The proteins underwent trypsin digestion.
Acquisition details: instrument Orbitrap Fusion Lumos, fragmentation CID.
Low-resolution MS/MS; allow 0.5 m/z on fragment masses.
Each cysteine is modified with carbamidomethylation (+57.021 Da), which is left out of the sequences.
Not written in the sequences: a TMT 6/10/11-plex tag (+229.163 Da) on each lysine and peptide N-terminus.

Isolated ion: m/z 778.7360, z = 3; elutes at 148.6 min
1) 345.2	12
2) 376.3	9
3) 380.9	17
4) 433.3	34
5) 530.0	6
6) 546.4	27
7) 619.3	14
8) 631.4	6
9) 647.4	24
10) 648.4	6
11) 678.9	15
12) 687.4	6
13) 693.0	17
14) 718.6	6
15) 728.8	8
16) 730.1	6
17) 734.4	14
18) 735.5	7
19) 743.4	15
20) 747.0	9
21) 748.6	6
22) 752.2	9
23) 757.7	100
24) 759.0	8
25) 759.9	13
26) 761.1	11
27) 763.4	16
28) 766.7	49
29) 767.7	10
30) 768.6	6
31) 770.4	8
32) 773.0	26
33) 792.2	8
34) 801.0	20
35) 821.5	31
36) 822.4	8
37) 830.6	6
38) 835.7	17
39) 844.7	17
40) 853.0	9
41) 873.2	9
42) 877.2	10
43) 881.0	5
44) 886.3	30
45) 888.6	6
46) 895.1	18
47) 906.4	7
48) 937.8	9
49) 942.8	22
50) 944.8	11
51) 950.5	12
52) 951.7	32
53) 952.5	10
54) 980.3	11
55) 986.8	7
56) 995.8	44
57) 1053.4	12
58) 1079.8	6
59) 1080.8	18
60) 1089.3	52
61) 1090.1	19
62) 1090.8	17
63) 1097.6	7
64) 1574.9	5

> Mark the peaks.
757.7: b_11^2, 995.8: y_16^2, 433.3: y_2, 951.7: b_15^2, 821.5: y_6, 546.4: y_3, 773.0: p-H2O^3, 647.4: y_4, 801.0: b_12^2, 895.1: b_14^2, 844.7: b_13^2, 693.0: b_10^2, 380.9: b_5^2, 743.4: b_5-NH3, 734.4: y_5, 619.3: b_9^2, 950.5: y_7, 345.2: b_1, 980.3: b_16^2, 376.3: y_1, 822.4: y_6+i, 735.5: y_5+i, 1097.6: y_8, 906.4: b_6-NH3, 648.4: y_4+i, 748.6: b_11-H2O^2, 1574.9: y_12

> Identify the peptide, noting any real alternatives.
- DSGRDYVSQFESSTLGK	almost certain, 99%

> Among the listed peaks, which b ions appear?
b1, b5, b9, b10, b11, b12, b13, b14, b15 and b16.

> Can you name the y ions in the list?
y1, y2, y3, y4, y5, y6, y7, y8, y12 and y16.

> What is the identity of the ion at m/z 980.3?
The ion b_16^2 accounts for m/z 980.3: the first 16 residues (DSGRDYVSQFESSTLG), charge 2+.